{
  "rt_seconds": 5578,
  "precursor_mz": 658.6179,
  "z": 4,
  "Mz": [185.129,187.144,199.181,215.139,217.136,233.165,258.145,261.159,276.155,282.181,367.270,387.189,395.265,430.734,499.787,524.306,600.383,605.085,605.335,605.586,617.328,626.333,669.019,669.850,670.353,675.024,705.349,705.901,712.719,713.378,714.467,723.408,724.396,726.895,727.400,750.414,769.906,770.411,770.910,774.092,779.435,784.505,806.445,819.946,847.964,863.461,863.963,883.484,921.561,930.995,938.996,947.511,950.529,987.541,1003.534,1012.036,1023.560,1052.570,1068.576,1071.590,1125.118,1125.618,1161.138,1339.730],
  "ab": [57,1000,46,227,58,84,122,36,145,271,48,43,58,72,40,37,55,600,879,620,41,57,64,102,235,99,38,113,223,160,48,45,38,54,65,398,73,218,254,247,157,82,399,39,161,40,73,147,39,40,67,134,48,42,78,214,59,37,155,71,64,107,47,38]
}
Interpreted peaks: 187.144 (a2) | 605.335 (y21⁴⁺ iso1) | 605.586 (y21⁴⁺ iso2) | 605.085 (y21⁴⁺) | 806.445 (y21³⁺) | 750.414 (y19³⁺) | 282.181 (int LPA) | 774.092 (y20³⁺) | 215.139 (b2) | 712.719 (y18³⁺) | 1012.036 (y17²⁺) | 847.964 (y14²⁺) | 779.435 (y13²⁺) | 1068.576 (y18²⁺) | 883.484 (y15²⁺) | 276.155 (y2) | 947.511 (y16²⁺) | 258.145 (y2-H2O) | 705.901 (y12²⁺) | 1125.618 (y19²⁺ iso1) | 675.024 (y17³⁺) | 938.996 (y16-NH3²⁺) | 727.400 (y6-H2O) | 1125.118 (y19²⁺) | 395.265 (int LPAL) | 185.129 (int AL) | 387.189 (y3-H2O) | 499.787 (y8²⁺) | 524.306 (int PALLE)
Proposed sequence: TLPALLEQAHFALIDRPVQIEEK
Chance of being right: 99%
Chemical formula: C120H195N31O35; Precursor mass error: -0.3 ppm; Share of listed intensity explained: 73%; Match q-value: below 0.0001; Protein match: Glutamate--tRNA ligase 2 (gltX2, A1B8E0); Protein positions: 360-382; Species: Paracoccus denitrificans; Measured neutral mass: 2630.442 Da; Order not shown by the fragments: T1-L2, A12-D15, R16-E21, E22-K23

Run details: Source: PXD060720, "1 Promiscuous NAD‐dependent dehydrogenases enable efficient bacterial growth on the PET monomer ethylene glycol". Sample source (organism): Paracoccus denitrificans SD1. Proteolysis was carried out with trypsin. Mass spectrometer Orbitrap Exploris 480, fragmentation HCD.